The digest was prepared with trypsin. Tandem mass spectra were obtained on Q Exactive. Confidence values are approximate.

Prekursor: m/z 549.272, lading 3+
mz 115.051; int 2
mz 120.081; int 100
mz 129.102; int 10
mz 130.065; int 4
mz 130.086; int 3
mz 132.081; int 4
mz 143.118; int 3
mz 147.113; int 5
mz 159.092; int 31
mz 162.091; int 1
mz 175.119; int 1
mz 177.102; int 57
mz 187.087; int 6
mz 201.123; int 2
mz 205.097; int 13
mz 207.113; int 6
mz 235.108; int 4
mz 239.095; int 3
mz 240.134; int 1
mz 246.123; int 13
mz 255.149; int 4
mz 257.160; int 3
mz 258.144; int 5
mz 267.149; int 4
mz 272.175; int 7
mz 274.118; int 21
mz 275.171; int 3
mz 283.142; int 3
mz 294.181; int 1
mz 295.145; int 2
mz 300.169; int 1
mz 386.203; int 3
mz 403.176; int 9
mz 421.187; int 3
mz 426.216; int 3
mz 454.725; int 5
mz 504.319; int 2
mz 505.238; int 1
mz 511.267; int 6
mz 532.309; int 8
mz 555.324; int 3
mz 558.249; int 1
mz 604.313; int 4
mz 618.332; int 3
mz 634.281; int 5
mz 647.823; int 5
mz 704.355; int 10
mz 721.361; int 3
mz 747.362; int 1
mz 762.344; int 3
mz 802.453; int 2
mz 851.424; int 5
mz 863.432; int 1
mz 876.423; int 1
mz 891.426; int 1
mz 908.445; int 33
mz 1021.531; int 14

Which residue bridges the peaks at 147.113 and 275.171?
Gap: 128.058 | Match: glutamine (Q) | Residue mass: 128.059

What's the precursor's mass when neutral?
Taking the proton mass 1.00728 off the m/z and then multiplying by 3 gives 1644.794 Da.

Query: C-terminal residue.
Residue: lysine (K).

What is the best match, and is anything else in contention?
GFFSWLGFGDKEQK
Certainty: near certain, 99%

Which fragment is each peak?
120.081 [imm. F] | 129.102 [y1-H2O+] | 130.086 [y1-NH3+] | 147.113 [y1+] | 159.092 [imm. W] | 177.102 [a2+] | 187.087 [b2-H2O+] | 205.097 [b2+] | 207.113 [int. FS-CO] | 235.108 [int. FS] | 246.123 [int. SW-CO] | 257.160 [y2-H2O+] | 258.144 [y2-NH3+] | 267.149 [int. FF-CO] | 272.175 [int. WL-CO] | 274.118 [int. SW] | 275.171 [y2+] | 295.145 [int. FF] | 300.169 [int. WL] | 386.203 [y3-H2O+] | 421.187 [b4-H2O+] | 426.216 [y7++] | 454.725 [y8++] | 511.267 [y9++] | 532.309 [y4+] | 604.313 [y10++] | 647.823 [y11++] | 704.355 [y6+] | 721.361 [y12++] | 851.424 [y7+] | 891.426 [y8-NH3+] | 908.445 [y8+] | 1021.531 [y9+]

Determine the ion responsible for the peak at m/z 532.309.
mz=532.309; ion=y4+; description=the last 4 residues (KEQK), charge 1+